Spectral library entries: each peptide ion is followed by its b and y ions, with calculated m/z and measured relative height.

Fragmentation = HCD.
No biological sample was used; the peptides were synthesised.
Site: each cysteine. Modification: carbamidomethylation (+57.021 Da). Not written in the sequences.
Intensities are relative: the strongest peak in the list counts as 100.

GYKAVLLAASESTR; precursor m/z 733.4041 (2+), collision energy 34
175.119	13	y1+
221.092	5	b2+
276.167	2	y2+
349.187	9	b3+
363.199	13	y3+
420.224	63	b4+
474.261	2	y9++
492.241	4	y4+
519.293	26	b5+
579.273	15	y5+
623.362	11	y12++
632.377	16	b6+
650.310	31	y6+
704.893	1	y13++
721.348	72	y7+
745.461	7	b7+
834.432	78	y8+
887.535	1	b9+
947.516	100	y9+
1046.584	63	y10+
1117.621	68	y11+
1245.716	4	y12+

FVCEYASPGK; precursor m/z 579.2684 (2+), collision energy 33
147.113	53	y1+
204.134	15	y2+
247.144	28	b2+
301.187	100	y3+
388.219	37	y4+
407.175	8	b3+
456.200	30	y8++
459.256	20	y5+
505.734	9	y9++
622.320	34	y6+
751.362	31	y7+
911.393	88	y8+
1010.461	10	y9+

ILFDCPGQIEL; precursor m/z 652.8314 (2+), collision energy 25
132.102	51	y1+
227.175	27	b2+
261.145	15	y2+
649.301	26	b5+
656.361	34	y6+
931.419	100	y8+
931.434	100	b8+
1044.518	61	b9+
1173.561	24	b10+

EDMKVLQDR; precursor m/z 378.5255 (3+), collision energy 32
175.119	79	y1+
209.606	1	y3++
245.077	3	b2+
266.148	2	y4++
290.146	39	y2+
379.730	10	y6++
418.204	100	y3+
445.250	2	y7++
502.763	1	y8++
531.289	56	y4+
603.281	1	b5+
630.357	44	y5+
758.452	8	y6+

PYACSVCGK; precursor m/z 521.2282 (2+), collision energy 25
147.113	3	y1+
204.134	6	y2+
261.123	37	b2+
332.160	15	b3+
355.652	1	y6++
364.165	12	y3+
391.170	1	y7++
463.233	3	y4+
472.702	6	y8++
492.191	5	b4+
550.265	11	y5+
579.223	2	b5+
678.292	1	b6+
710.296	27	y6+
781.333	100	y7+
838.322	2	b7+
895.344	1	b8+
944.396	42	y8+

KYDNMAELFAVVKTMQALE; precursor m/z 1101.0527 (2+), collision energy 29
148.060	10	y1+
292.166	14	b2+
407.193	28	b3+
460.240	20	y4+
652.276	23	b5+
723.313	25	b6+
805.916	26	b14++
820.423	84	y7+
852.356	40	b7+
919.492	62	y8+
935.466	34	b16++
965.440	76	b8+
970.984	60	b17++
1018.560	43	y9+
1027.526	100	b18++
1089.597	57	y10+
1112.508	56	b9+
1183.545	53	b10+
1236.666	33	y11+
1282.614	66	b11+
1349.750	12	y12+
1381.682	39	b12+